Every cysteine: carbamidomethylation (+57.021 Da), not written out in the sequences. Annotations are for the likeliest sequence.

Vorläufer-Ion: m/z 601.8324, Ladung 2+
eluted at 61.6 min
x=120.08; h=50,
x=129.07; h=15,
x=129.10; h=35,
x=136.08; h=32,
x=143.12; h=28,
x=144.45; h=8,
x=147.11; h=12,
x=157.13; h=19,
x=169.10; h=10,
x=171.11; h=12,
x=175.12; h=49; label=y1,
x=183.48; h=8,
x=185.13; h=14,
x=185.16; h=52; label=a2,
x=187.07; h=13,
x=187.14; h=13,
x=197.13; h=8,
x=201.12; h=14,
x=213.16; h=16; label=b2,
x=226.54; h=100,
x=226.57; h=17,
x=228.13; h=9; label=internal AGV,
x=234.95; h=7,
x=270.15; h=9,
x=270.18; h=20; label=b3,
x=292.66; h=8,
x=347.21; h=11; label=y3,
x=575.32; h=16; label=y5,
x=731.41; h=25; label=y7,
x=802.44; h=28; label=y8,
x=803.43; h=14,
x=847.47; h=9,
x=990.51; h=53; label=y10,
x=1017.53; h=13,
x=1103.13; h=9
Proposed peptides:
1) VIGMAGVLDTAR | very strong, 99%
PTMs: none; Chemical formula: C51H91N15O16S; Intensity explained: 37%; Cleavages seen: 7 of 11; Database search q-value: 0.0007; Order not fixed by the main ion series: V1-I2, G6-V7, L8-D9, T10-A11

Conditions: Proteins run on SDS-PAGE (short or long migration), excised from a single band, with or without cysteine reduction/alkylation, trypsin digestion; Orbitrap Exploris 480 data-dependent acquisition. Sample conditions: material: tomb wall material. Digestion of the proteins employed trypsin. Instrument used: Orbitrap Exploris 480. Fragmentation used: HCD.